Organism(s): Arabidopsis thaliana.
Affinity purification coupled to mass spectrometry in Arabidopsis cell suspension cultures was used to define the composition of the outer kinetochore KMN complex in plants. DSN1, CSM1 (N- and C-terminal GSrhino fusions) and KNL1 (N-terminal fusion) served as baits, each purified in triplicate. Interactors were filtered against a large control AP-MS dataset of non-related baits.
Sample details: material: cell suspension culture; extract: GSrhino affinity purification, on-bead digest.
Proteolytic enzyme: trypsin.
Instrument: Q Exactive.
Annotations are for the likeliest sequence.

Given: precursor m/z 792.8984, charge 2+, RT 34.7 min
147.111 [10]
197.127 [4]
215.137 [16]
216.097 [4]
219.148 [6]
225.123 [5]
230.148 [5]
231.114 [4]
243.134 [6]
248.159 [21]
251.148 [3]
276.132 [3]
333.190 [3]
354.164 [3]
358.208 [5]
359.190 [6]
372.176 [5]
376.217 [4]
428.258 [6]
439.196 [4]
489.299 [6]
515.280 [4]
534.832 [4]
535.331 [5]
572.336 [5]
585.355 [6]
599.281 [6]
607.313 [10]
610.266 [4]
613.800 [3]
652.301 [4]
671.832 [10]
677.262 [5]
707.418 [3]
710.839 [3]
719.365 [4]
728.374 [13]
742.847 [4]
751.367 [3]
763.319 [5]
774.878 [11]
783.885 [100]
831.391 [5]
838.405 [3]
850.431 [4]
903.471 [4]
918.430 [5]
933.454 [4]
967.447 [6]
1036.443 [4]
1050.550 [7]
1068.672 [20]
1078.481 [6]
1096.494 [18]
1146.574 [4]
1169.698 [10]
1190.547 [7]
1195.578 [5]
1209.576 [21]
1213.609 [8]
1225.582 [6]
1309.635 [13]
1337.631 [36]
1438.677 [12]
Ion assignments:
147.111  y1+
248.159  y2+
376.217  y3+
489.299  y4+
1050.550  y8+
1213.609  y9+
607.313  y9++
671.832  y10++
728.374  y11++
243.134  b2+
372.176  b3+
838.405  b6+
967.447  b7+
1096.494  b8+
1209.576  b9+
1337.631  b10+
1438.677  b11+
230.148  y2-H2O+
358.208  y3-H2O+
359.190  y3-NH3+
719.365  y11-H2O++
225.123  b2-H2O+
354.164  b3-H2O+
1078.481  b8-H2O+
710.839  b11-H2O++
215.137  a2+
1309.635  a10+
783.885  prec-H2O++
Best candidate: ELEYFREELQTK (0.99)
PTMs: none
Elemental formula: C71H109N17O24
Calculated monoisotopic mass: 1583.7831 Da
Mass error: -0.6 ppm
Intensity explained: 66%
Cleavages seen: 10 of 11